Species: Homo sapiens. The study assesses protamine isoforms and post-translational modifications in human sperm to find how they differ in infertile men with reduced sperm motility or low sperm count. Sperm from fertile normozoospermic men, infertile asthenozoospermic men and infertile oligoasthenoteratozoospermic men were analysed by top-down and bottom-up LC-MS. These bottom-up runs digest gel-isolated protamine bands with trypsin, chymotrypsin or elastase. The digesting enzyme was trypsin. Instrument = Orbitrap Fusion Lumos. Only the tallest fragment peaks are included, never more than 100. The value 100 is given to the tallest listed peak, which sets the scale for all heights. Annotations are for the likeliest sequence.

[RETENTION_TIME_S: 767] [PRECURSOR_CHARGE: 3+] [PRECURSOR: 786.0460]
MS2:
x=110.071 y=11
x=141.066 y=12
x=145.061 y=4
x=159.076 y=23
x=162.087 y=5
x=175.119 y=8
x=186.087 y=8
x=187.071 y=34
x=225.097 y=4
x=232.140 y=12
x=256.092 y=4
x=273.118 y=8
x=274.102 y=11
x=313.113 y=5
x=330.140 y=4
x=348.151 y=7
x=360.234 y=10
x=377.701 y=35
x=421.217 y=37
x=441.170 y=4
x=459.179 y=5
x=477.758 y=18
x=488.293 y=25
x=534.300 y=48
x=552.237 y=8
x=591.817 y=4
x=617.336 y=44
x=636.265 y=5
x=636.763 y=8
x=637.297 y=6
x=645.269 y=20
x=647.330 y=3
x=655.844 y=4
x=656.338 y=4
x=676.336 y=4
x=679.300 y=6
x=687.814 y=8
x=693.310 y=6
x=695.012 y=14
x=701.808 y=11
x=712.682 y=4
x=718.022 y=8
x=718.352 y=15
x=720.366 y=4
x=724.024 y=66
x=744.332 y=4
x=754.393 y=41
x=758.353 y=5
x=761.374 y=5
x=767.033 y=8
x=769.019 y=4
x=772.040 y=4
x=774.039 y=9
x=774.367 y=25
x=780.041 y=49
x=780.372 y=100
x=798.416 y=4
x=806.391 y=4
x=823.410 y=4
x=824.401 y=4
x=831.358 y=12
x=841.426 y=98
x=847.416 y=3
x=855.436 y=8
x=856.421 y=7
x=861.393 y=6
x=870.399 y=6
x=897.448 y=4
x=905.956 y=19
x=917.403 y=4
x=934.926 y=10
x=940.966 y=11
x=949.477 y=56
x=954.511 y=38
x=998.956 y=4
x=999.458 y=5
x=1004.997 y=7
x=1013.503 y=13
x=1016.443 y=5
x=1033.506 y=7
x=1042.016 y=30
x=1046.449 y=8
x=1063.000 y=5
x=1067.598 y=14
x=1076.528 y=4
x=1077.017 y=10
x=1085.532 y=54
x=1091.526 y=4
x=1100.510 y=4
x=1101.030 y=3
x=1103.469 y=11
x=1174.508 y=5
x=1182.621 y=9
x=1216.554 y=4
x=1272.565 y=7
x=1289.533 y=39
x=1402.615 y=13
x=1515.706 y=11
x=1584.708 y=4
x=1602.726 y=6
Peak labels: 110.07 -> immonium H; 145.06 -> int(SG); 159.08 -> a2; 175.12 -> y1; 186.09 -> int(GQ); 187.07 -> b2; 225.10 -> int(SH); 232.14 -> y2; 256.09 -> b3-18; 273.12 -> int(SGQ); 274.10 -> b3; 313.11 -> b4-18; 360.23 -> y3; 377.70 -> y6^2; 421.22 -> y7^2; 441.17 -> b5-18; 459.18 -> b5; 477.76 -> y8^2; 488.29 -> y4; 534.30 -> y9^2; 591.82 -> y10^2; 617.34 -> y5; 636.27 -> b12-18^2; 636.76 -> b12-17^2; 645.27 -> b12^2; 647.33 -> y11-17^2; 655.84 -> y11^2; 695.01 -> y18^3; 701.81 -> b13^2; 720.37 -> y12^2; 724.02 -> y19^3; 754.39 -> y6; 758.35 -> b14^2; 767.03 -> y20^3; 780.04 -> precursor-18^3; 780.37 -> precursor-17^3; 798.42 -> y13^2; 823.41 -> y7-18; 824.40 -> y7-17; 841.43 -> y7; 855.44 -> y14^2; 861.39 -> b16-18^2; 870.40 -> b16^2; 897.45 -> y15-17^2; 905.96 -> y15^2; 917.40 -> b9; 934.93 -> b17^2; 940.97 -> y16-17^2; 949.48 -> y16^2; 954.51 -> y8; 998.96 -> b18^2; 999.46 -> b18^2 isotope; 1005.00 -> y17-17^2; 1013.50 -> y17^2; 1033.51 -> y18-17^2; 1042.02 -> y18^2; 1046.45 -> b10; 1063.00 -> b19^2; 1067.60 -> y9; 1076.53 -> y19-18^2; 1077.02 -> y19-17^2; 1085.53 -> y19^2; 1174.51 -> b11; 1182.62 -> y10; 1289.53 -> b12; 1402.62 -> b13; 1515.71 -> b14; 1584.71 -> b15-18; 1602.73 -> b15
Likeliest peptide: GESGQSTNREQDLLSHEQKGR
Confidence in the match: firm, 99%
Competing matches: nothing close
Calculated monoisotopic mass: 2355.1163 Da; Mass error: -0.1 ppm; From protein: Semenogelin-1 (SEMG1, P04279); Protein positions: 405-425; Measured neutral mass: 2355.116 Da